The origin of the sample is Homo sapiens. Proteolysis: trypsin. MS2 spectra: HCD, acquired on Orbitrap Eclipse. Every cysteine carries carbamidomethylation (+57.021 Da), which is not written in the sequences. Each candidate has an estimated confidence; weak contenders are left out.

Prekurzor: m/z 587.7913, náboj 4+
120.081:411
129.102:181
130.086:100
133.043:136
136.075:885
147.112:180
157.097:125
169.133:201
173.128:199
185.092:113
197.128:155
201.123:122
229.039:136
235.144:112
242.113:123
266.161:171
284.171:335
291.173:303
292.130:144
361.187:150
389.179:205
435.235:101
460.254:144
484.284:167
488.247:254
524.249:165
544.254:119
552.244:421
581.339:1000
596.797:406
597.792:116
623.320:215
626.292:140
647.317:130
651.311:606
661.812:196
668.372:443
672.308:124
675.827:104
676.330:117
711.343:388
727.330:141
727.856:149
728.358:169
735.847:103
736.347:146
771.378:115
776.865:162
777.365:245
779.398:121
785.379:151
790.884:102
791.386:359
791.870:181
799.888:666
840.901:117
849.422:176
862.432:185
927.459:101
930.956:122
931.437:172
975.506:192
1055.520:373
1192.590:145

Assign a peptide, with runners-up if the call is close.
VPSGFYVGSYVHGAMQSPSLHK (confidence 0.98)

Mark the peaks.
120.081 (imm(F)), 129.102 (y1-H2O), 130.086 (y1-NH3), 136.075 (imm(Y)), 147.112 (y1), 157.097 (internal VG), 169.133 (a2), 173.128 (internal SL-CO), 185.092 (internal PS), 197.128 (b2), 201.123 (internal SL), 242.113 (internal PSG), 266.161 (y2-H2O), 284.171 (y2), 291.173 (y5²⁺), 292.130 (internal SGF), 389.179 (internal PSGF), 435.235 (internal PSLH), 460.254 (a5), 484.284 (y4), 488.247 (b5), 552.244 (internal PSGFY), 581.339 (y5), 596.797 (y11²⁺), 623.320 (a6), 647.317 (b12²⁺), 651.311 (b6), 668.372 (y6), 675.827 (b13²⁺), 676.330 (b13²⁺+i), 711.343 (b14²⁺), 727.856 (y13²⁺), 728.358 (y13²⁺+i), 771.378 (y14²⁺), 776.865 (b15²⁺), 777.365 (b15²⁺+i), 779.398 (y7-NH3), 790.884 (y15-H2O²⁺), 799.888 (y15²⁺), 840.901 (b16²⁺), 849.422 (y16²⁺), 927.459 (y8), 930.956 (y17²⁺), 1055.520 (y10), 1192.590 (y11)

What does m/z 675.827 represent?
m/z 675.827 = b13²⁺; the first 13 residues (VPSGFYVGSYVHG), charge 2+.